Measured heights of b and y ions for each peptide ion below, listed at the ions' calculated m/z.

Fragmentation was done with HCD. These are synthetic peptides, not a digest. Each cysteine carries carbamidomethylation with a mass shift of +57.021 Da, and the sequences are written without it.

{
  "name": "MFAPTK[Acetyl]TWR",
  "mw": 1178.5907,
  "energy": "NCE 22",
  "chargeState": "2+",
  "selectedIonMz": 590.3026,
  "mz": [175.119, 279.116, 350.153, 361.198, 415.730, 451.248, 462.246, 524.782, 632.352, 718.359, 733.399, 830.452, 901.489, 1048.557],
  "intensity": [0.02, 0.55, 0.51, 0.02, 0.61, 0.64, 0.03, 0.08, 0.01, 0.01, 0.03, 1.00, 0.61, 0.09],
  "annotation": ["y1", "b2", "b3", "y2", "y6^2", "y7^2", "y3", "y8^2", "y4", "b6", "y5", "y6", "y7", "y8"]
}

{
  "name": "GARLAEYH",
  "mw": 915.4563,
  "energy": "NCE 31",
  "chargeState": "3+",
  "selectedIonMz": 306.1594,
  "mz": [129.066, 143.087, 156.077, 285.167, 319.140, 394.706, 398.251, 430.225, 448.183, 469.288, 519.220],
  "intensity": [0.04, 0.05, 1.00, 0.42, 0.20, 0.04, 0.07, 0.02, 0.05, 0.03, 0.04],
  "annotation": ["b2", "b3^2", "y1", "b3", "y2", "y6^2", "b4", "y7^2", "y3", "b5", "y4"]
}

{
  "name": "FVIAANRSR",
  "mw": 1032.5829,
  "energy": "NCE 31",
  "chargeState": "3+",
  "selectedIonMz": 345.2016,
  "mz": [175.119, 247.144, 262.151, 302.170, 337.688, 394.230, 443.764, 603.332, 674.369],
  "intensity": [0.11, 0.05, 0.03, 0.05, 0.29, 1.00, 0.30, 0.03, 0.06],
  "annotation": ["y1", "b2", "y2", "y5^2", "y6^2", "y7^2", "y8^2", "y5", "y6"]
}

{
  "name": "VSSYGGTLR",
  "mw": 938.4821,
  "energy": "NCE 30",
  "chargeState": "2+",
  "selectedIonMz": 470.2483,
  "mz": [175.119, 187.108, 274.140, 288.203, 333.682, 389.251, 446.272, 503.294, 666.357, 753.389, 840.421],
  "intensity": [0.07, 0.25, 0.02, 0.02, 0.05, 0.02, 0.17, 0.82, 0.41, 1.00, 0.76],
  "annotation": ["y1", "b2", "b3", "y2", "y6^2", "y3", "y4", "y5", "y6", "y7", "y8"]
}

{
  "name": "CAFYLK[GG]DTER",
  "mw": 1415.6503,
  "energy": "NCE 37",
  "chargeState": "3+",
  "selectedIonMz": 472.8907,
  "mz": [175.119, 232.075, 304.162, 379.143, 381.691, 405.209, 438.233, 520.236, 542.207, 655.291, 762.374, 875.458, 1038.521],
  "intensity": [0.32, 0.38, 0.11, 0.76, 0.01, 0.57, 0.04, 1.00, 0.07, 0.02, 0.31, 0.16, 0.06],
  "annotation": ["y1", "b2", "y2", "b3", "y5^2", "y3", "y6^2", "y4", "b4", "b5", "y5", "y6", "y7"]
}

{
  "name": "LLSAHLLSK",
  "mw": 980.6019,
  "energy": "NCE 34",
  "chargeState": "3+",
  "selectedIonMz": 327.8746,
  "mz": [147.113, 227.175, 234.145, 299.190, 314.207, 334.708, 347.229, 378.224, 460.313, 522.303, 597.372, 635.388, 668.409, 755.441],
  "intensity": [0.55, 0.16, 1.00, 0.74, 0.07, 0.20, 0.54, 0.28, 0.55, 0.51, 0.38, 0.03, 0.22, 0.29],
  "annotation": ["y1", "b2", "y2", "y5^2", "b3", "y6^2", "y3", "y7^2", "y4", "b5", "y5", "b6", "y6", "y7"]
}

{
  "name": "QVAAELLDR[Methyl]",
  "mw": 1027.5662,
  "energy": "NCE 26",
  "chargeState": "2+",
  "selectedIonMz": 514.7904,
  "mz": [189.135, 228.134, 299.171, 304.162, 330.190, 365.708, 370.208, 401.227, 417.246, 450.761, 499.251, 530.330, 659.372, 730.409, 801.446, 840.446, 900.515],
  "intensity": [0.13, 0.25, 0.09, 0.14, 0.02, 0.04, 0.02, 0.05, 0.34, 0.01, 0.01, 0.56, 0.52, 0.37, 1.00, 0.02, 0.04],
  "annotation": ["y1", "b2", "b3", "y2", "y5^2", "y6^2", "b4", "y7^2", "y3", "y8^2", "b5", "y4", "y5", "y6", "y7", "b8", "y8"]
}

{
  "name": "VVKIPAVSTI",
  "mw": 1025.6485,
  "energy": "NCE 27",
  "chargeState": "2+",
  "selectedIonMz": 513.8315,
  "mz": [132.102, 199.144, 233.150, 320.182, 327.239, 354.244, 440.323, 537.376, 587.340, 608.413, 700.424, 707.481, 794.513, 828.519, 895.561, 927.587],
  "intensity": [0.41, 0.56, 0.90, 0.33, 0.25, 0.31, 0.71, 0.15, 0.62, 0.51, 0.28, 1.00, 0.49, 0.89, 0.23, 0.25],
  "annotation": ["y1", "b2", "y2", "y3", "b3", "b7^2", "b4", "b5", "y6", "b6", "y7", "b7", "b8", "y8", "b9", "y9"]
}

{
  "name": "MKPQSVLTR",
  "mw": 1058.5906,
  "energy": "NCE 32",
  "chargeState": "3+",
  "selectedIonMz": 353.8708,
  "mz": [175.119, 260.143, 276.167, 389.251, 400.735, 464.782, 488.319, 572.286, 575.351, 703.410, 800.462],
  "intensity": [0.56, 0.03, 0.37, 1.00, 0.09, 0.11, 0.20, 0.03, 0.27, 0.14, 0.22],
  "annotation": ["y1", "b2", "y2", "y3", "y7^2", "y8^2", "y4", "b5", "y5", "y6", "y7"]
}

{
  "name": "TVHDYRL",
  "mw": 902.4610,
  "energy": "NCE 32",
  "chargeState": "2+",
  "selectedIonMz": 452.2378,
  "mz": [132.102, 201.123, 288.203, 338.182, 352.180, 386.690, 401.714, 451.266, 453.209, 566.293, 703.352],
  "intensity": [0.09, 0.07, 0.02, 0.23, 1.00, 0.02, 0.07, 0.57, 0.09, 0.42, 0.56],
  "annotation": ["y1", "b2", "y2", "b3", "y5^2", "b6^2", "y6^2", "y3", "b4", "y4", "y5"]
}

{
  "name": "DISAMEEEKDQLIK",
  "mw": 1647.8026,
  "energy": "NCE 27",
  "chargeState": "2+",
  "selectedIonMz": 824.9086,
  "mz": [147.113, 229.118, 260.197, 316.150, 387.187, 501.340, 518.228, 616.366, 631.818, 638.772, 667.337, 695.314, 710.853, 744.461, 767.395, 776.313, 873.504, 1002.547, 1131.589, 1148.478, 1262.630, 1276.536, 1333.667, 1389.620, 1420.699, 1502.704],
  "intensity": [0.35, 0.35, 0.13, 0.20, 0.28, 0.17, 0.13, 0.11, 0.25, 0.13, 0.37, 0.13, 1.00, 0.18, 0.34, 0.09, 0.17, 0.37, 0.42, 0.15, 0.40, 0.20, 0.16, 0.23, 0.31, 0.19],
  "annotation": ["y1", "b2", "y2", "b3", "b4", "y4", "b5", "y5", "y10^2", "b11^2", "y11^2", "b12^2", "y12^2", "y6", "y13^2", "b7", "y7", "y8", "y9", "b10", "y10", "b11", "y11", "b12", "y12", "b13"]
}

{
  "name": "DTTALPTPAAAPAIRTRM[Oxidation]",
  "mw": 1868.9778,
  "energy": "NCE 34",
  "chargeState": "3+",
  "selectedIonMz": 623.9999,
  "mz": [166.053, 217.082, 318.130, 389.167, 501.779, 502.251, 585.824, 636.348, 684.874, 741.417, 776.935, 827.459, 860.477],
  "intensity": [0.05, 0.06, 0.05, 0.14, 0.01, 0.04, 0.22, 0.05, 1.00, 0.13, 0.07, 0.03, 0.02],
  "annotation": ["y1", "b2", "b3", "b4", "y9^2", "b5", "y11^2", "y12^2", "y13^2", "y14^2", "y15^2", "y16^2", "y7"]
}

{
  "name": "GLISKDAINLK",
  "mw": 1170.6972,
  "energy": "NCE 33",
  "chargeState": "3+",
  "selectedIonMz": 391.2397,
  "mz": [147.113, 171.113, 260.197, 284.197, 374.240, 401.245, 444.761, 487.324, 501.303, 558.361, 673.388, 685.388, 801.483, 888.515],
  "intensity": [0.30, 0.22, 0.20, 0.02, 0.43, 0.26, 0.44, 0.16, 0.14, 0.35, 1.00, 0.03, 0.21, 0.37],
  "annotation": ["y1", "b2", "y2", "b3", "y3", "y7^2", "y8^2", "y4", "y9^2", "y5", "y6", "b7", "y7", "y8"]
}

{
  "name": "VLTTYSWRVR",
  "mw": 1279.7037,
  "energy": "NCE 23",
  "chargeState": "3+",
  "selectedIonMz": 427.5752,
  "mz": [213.160, 433.735, 484.259, 534.783, 591.325],
  "intensity": [0.08, 0.02, 0.06, 1.00, 0.23],
  "annotation": ["b2", "y6^2", "y7^2", "y8^2", "y9^2"]
}